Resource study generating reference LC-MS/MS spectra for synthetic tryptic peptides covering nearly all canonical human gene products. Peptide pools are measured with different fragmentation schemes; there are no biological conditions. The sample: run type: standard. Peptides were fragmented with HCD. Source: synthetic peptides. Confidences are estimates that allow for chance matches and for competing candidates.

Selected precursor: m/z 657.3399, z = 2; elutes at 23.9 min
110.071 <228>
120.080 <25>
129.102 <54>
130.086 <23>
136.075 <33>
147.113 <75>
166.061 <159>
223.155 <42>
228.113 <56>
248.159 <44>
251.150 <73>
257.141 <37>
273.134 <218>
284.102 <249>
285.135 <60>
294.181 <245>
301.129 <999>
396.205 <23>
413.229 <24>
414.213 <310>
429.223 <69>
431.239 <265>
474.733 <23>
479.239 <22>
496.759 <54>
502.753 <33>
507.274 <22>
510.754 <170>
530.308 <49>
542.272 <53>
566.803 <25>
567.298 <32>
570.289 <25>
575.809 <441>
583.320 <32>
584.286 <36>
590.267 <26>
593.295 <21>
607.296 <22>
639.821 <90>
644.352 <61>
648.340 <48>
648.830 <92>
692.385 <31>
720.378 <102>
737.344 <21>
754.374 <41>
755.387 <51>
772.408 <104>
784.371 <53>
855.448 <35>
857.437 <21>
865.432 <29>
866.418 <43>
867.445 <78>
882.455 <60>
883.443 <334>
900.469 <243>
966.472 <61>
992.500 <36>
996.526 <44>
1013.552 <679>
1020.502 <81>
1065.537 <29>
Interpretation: YHLQQNVHFK (99%)
Mods: none
Molecular formula: C61H88N18O15
Error: -1.8 ppm
Cleavages seen: 9 of 9
Neutral mass: 1312.665 Da
Stretches of unproven order: none
What each peak is:
ion	m/z
b_2	301.129
y_8	1013.552
y_9++	575.809
b_7	883.443
b_3	414.213
y_3	431.239
y_2	294.181
y_7	900.469
immonium H	110.071
a_2	273.134
b_8++	510.754
y_6	772.408
precursor-NH3++	648.830
b_8	1020.502
y_1	147.113
int. HL	251.150
y_5	644.352
int. HF	285.135
y_1-H2O	129.102
b_4	542.272
b_6	784.371
y_6-NH3	755.387
y_4	530.308
precursor-H2O++	648.340
y_8-NH3	996.526
b_7-NH3	866.418
int. HL-CO	223.155
int. HF-CO	257.141
b_9++	584.286
a_8	992.500
a_7	855.448
immonium Y	136.075
y_9-NH3++	567.298
b_7-H2O	865.432
immonium F	120.080
y_3-H2O	413.229
y_1-NH3	130.086
b_3-H2O	396.205
int. QNVH	479.239